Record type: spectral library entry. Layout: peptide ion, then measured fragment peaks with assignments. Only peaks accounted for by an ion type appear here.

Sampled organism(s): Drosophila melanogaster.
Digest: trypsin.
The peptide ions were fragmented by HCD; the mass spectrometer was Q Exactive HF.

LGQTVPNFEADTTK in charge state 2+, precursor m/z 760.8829
171.113	17	b2
186.088	25	int(GQ)
201.124	18	int(TV)
212.103	61	int(PN)
269.125	69	int(GQT-H2O)
287.134	28	int(GQT)
299.171	85	b3
311.172	19	int(VPN)
349.211	21	y3
382.209	131	b4-H2O
400.219	65	b4
464.241	49	y4
481.281	87	b5-H2O
488.216	26	int(PNFE)
511.747	21	y9^2
535.272	57	y5
664.319	29	y6
674.281	64	int(PNFEAD)
811.393	40	y7
925.428	29	y8
1004.473	67	y9-H2O
1005.462	32	y9-NH3
1022.482	999	y9
1121.560	79	y10
1222.579	74	y11
P(correct): 0.99